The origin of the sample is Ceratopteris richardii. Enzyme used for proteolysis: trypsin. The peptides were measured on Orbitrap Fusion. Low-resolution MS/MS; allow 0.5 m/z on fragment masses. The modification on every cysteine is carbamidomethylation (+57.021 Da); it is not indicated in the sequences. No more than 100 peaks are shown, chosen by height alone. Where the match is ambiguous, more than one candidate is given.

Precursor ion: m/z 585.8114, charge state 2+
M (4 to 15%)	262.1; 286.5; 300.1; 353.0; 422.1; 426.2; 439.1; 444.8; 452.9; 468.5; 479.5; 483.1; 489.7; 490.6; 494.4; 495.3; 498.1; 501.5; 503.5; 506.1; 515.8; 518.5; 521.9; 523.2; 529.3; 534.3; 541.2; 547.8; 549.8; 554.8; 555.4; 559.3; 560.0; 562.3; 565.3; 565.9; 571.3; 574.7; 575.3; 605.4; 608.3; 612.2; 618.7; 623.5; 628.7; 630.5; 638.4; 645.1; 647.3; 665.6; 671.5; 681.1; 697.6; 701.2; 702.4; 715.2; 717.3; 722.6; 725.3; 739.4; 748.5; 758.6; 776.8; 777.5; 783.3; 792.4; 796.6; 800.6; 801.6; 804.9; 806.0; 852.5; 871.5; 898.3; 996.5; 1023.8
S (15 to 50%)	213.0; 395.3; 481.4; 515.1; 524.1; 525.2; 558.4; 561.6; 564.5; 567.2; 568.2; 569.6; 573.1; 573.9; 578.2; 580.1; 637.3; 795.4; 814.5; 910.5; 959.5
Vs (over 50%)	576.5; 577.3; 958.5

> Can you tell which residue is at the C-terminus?
R = arginine.

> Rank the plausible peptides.
1) VISAYLEGYR [very strong]

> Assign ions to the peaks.
213.0 [b2] | 300.1 [b3] | 395.3 [y3] | 524.1 [y4] | 534.3 [b5] | 577.3 [parent-H2O^2+] | 637.3 [y5] | 638.4 [y5 isotope] | 647.3 [b6] | 800.6 [y6] | 871.5 [y7] | 958.5 [y8] | 959.5 [y8 isotope] | 996.5 [b9]

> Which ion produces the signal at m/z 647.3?
That's b6 at m/z 647.3, in other words the first 6 residues (VISAYL), charge 1+.

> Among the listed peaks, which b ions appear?
b2, b3, b5, b6 and b9.

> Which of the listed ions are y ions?
y3, y4, y5, y6, y7 and y8.